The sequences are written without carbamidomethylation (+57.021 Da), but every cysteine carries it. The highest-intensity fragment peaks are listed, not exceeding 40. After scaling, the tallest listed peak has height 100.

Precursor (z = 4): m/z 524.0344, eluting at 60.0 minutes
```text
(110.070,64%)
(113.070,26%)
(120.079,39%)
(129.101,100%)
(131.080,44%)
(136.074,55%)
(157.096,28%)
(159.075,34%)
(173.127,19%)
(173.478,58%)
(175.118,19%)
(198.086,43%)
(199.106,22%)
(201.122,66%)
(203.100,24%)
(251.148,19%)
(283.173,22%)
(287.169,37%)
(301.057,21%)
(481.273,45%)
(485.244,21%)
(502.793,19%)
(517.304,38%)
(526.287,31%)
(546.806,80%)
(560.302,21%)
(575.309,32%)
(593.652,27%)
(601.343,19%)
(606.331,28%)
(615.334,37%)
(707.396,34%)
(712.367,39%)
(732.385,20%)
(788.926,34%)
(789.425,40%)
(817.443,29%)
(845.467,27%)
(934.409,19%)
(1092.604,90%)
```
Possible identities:
- GTGVTTYALHPGLIHTELGR [0.90]
Modifications: none
Chemical formula: C93H149N27O28
Theoretical neutral mass: 2092.1065 Da
Precursor error: +0.9 ppm
Explained intensity: 69%
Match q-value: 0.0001
Residues the ladder does not order: G1-T2, G3-V4, A8-L9, P11-I14, T16-G19
Fragment matches:
175.12  y1
575.31  y5
712.37  y6
1092.60  y10
546.81  y10 2+
615.33  y11 2+
707.40  y13 2+
788.93  y14 2+
526.29  y14 3+
593.65  y16 3+
159.08  b2
606.33  y11-H2O 2+
198.09  b3-H2O
131.08  a2
129.10  int. GV-CO
157.10  int. GV
173.13  int. VT-CO
201.12  int. VT
203.10  int. TT
251.15  int. LH
485.24  int. YALH
110.07  H immonium
136.07  Y immonium
789.43  y14 2+ 13C

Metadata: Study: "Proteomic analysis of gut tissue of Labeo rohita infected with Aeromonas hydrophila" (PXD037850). The biological source of the sample is Labeo rohita. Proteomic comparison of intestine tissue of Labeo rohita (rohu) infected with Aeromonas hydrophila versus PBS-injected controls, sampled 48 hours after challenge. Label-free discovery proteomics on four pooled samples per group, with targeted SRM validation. The sample: material: intestine tissue; treatment: vehicle (PBS injection); time: 48 hours post infection. Digestion enzyme: trypsin. The mass spectrometer used was Orbitrap Fusion, with HCD as the fragmentation method.